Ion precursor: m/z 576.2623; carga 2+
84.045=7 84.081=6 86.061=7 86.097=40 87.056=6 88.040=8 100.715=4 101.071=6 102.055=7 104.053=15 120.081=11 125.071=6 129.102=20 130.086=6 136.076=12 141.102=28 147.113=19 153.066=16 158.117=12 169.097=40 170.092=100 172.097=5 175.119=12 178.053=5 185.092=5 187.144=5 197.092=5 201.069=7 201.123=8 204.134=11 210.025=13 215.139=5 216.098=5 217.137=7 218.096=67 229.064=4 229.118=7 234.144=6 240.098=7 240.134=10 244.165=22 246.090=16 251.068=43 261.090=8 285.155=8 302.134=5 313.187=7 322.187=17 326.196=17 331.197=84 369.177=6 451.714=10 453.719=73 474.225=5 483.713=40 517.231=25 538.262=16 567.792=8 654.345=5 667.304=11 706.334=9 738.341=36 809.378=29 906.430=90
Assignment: NMPAAESEFR (firm)
PTMs: none
Calculated monoisotopic mass: 1150.5077 Da
Precursor error: +2.0 ppm
Explained intensity: 37%
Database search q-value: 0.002
Termini: one end was not made by the enzyme
Residues whose order the peaks leave open: N1-M2, S7-E8
What each peak is: immonium E-H2O at 84.045, a1 at 87.056, immonium E at 102.055, immonium M at 104.053, immonium F at 120.081, y1 at 175.119, a2 at 218.096, b2-NH3 at 229.064, int(PAA) at 240.134, b2 at 246.090, y2 at 322.187, int(PAAE) at 369.177, y8++ at 453.719, y4 at 538.262, y5 at 667.304, y6 at 738.341, y7 at 809.378, y8 at 906.430

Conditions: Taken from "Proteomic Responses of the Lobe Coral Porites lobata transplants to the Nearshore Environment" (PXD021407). Sample origin: Porites lobata. The sample: material: coral fragment; extract: host S9 post-mitochondrial protein fraction, tryptic digest. The sample was digested using trypsin. Instrument: Q Exactive (fragmentation by HCD).